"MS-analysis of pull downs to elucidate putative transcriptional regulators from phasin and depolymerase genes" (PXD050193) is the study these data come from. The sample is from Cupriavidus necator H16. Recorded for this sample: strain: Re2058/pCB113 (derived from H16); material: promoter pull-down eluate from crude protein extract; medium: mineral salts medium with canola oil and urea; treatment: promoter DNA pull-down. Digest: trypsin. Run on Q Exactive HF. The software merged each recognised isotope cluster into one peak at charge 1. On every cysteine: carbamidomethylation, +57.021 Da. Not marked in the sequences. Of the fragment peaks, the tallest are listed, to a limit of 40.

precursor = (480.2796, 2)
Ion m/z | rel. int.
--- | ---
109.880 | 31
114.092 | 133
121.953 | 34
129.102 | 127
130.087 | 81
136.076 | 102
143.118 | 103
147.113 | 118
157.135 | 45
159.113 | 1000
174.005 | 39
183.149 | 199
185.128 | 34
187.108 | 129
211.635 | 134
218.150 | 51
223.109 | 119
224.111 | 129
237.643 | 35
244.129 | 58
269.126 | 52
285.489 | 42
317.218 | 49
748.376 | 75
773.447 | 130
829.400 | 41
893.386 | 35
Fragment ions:
mz,ion
129.102,y1-H2O
130.087,y1-NH3
147.113,y1
159.113,a2
187.108,b2
218.150,y2
244.129,b3
317.218,y3
773.447,y8
Leading candidate: SVGLNATVAK [0.99]
Mods: none
Chemical formula: C41H74N12O14
Monoisotopic mass: 958.5447 Da
Bonds covered: 5 of 9
Protein match: 23S rRNA (guanosine-2'-O-)-methyltransferase RlmB (spoU, Q0K977)
Taxon: Cupriavidus necator
Measured neutral mass: 958.545 Da
Stretches of unproven order: S1-V2, L4-T7